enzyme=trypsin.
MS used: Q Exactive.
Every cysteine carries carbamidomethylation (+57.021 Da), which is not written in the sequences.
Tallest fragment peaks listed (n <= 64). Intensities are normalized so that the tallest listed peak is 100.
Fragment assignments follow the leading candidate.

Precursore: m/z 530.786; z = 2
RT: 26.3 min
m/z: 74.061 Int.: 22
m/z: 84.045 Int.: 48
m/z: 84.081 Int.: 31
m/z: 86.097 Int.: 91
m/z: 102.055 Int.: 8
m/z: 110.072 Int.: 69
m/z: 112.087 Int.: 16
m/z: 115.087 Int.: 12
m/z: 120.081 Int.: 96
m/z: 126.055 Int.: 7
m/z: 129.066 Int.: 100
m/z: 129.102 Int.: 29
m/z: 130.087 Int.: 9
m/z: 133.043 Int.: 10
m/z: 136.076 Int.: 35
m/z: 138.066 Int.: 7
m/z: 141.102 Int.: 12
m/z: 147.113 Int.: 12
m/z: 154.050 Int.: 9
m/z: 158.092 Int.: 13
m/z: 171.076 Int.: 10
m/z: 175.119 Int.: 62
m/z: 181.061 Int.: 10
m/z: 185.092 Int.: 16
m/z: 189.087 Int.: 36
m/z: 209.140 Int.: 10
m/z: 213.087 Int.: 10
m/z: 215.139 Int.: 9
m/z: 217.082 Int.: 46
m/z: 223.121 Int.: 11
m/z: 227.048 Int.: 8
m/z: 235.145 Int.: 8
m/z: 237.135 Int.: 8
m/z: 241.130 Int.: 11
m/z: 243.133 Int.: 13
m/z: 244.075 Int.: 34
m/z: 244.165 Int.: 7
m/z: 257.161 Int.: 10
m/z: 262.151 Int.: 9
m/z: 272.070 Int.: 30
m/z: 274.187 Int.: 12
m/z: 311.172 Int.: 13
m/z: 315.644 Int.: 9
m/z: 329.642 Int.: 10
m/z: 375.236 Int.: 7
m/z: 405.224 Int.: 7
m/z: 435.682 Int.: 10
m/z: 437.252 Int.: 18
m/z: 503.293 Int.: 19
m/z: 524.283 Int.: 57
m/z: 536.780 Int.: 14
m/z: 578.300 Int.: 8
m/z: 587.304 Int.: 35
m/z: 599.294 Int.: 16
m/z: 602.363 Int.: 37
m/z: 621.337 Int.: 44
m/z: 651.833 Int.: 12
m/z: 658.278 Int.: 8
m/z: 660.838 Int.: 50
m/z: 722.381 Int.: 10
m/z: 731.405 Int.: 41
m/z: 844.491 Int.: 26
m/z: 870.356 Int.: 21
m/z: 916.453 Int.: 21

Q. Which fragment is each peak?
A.
- 175.119: y1 +R
- 262.151: y2 +S
- 375.236: y3 +I
- 503.293: y4 +Q
- 602.363: y5 +V
- 731.405: y6 +E
- 844.491: y7 +I
- 217.082: b2 +SE
- 158.092: y1-NH3
- 189.087: a2
- 84.045: imm E-H2O
- 86.097: imm L/I
- 102.055: imm E
- 112.087: imm R-NH3

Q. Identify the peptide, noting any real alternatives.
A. SEIEVQISR
Reliability: 99%

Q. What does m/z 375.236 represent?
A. m/z 375.236 is y3: the last 3 residues (ISR), charge 1+.

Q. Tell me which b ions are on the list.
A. b2.